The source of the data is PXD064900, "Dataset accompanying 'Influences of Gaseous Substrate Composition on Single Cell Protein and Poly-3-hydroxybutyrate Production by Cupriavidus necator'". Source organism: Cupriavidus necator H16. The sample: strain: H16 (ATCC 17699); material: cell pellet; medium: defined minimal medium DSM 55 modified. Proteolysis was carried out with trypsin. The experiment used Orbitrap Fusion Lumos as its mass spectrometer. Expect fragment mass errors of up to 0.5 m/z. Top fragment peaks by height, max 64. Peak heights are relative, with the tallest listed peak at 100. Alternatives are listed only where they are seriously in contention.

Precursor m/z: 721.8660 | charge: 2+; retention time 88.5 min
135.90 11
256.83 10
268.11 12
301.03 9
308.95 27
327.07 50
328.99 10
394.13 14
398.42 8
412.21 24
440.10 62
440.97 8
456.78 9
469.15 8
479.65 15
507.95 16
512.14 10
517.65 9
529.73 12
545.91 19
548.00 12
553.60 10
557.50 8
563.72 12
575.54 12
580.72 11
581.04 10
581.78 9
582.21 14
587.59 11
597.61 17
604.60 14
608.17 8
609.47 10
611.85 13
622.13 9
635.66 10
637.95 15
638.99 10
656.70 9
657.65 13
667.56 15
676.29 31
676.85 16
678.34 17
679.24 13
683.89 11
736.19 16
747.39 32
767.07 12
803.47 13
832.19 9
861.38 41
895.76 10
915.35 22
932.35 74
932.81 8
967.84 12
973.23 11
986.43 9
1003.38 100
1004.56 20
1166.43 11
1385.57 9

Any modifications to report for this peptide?
Yes, this peptide has cyclisation to pyroglutamate on the N-terminus.

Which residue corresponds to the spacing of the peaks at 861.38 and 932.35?
The residue mass of alanine (A) is 71.04, which matches the gap of 70.97.

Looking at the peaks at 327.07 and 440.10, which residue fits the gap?
The difference is 113.03, which corresponds to leucine or isoleucine (L/I), residue mass 113.08.

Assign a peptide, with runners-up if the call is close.
1) (pyro)-QASGLAANASETALR	secure, 99%

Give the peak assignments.
mz,ion
327.07,b4
412.21,a5
440.10,b5
440.97,b5 M+1
582.21,b7
676.29,y6
678.34,b8-H2O
747.39,y7
861.38,y8
915.35,y9-NH3
932.35,y9
986.43,y10-NH3
1003.38,y10
1004.56,y10 M+1

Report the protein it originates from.
Methyl-accepting chemotaxis protein (H16_B0233, Q0K4P0), residues 330 to 344 (not unique: other genes encoding it, 1).

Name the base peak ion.
m/z 1003.38 corresponds to y10, i.e. the last 10 residues (AANASETALR), charge 1+.